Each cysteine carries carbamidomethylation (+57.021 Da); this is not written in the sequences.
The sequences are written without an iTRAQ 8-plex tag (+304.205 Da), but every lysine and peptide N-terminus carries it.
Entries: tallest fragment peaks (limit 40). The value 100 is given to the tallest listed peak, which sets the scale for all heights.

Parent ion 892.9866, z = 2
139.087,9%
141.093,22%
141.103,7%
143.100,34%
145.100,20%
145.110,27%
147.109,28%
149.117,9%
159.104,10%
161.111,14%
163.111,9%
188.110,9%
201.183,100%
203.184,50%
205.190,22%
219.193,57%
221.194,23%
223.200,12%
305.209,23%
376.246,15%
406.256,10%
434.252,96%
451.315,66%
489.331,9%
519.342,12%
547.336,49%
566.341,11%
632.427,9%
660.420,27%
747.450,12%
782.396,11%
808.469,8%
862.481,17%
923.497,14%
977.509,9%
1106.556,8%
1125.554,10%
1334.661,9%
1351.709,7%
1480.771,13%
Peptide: ELLSN[Deamidated]DELDK
Estimated confidence: high, 99%
Modifications: deamidation on N5 | Formula: C63[13C]14H129N17[15N]2O28 | Calculated mass: 1783.9665 Da | Intensity explained: 44% | Backbone bonds with an ion: 9 of 9 | Protein match: S-adenosylmethionine synthase (metK, B0JUH1) | Protein positions: 116-125 | Measured neutral mass: 1783.959 Da | Residues the ladder does not order: none
Fragment annotation: 451.315 y1, 566.341 y2, 808.469 y4, 923.497 y5, 1125.554 y7, 1351.709 y9, 434.252 b1, 547.336 b2, 660.420 b3, 747.450 b4, 862.481 b5, 977.509 b6, 1106.556 b7, 1334.661 b9, 406.256 a1, 519.342 a2, 632.427 a3, 305.209 whole tag

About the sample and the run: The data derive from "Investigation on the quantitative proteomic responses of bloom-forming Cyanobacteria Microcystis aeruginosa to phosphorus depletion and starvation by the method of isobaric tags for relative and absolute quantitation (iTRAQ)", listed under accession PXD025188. Sample source (organism): Microcystis aeruginosa. Conditions of this sample: strain: FACHB-905; material: cells; medium: BG-11 with varied phosphorus; time: 7 days; mixed conditions: phosphorus 5.4 mg/L (2 replicates), 0.054 mg/L (3 replicates), 0 mg/L (3 replicates); fraction: SCX fraction 6. The sample was digested using trypsin. Which instrument and fragmentation? Q Exactive HF and HCD.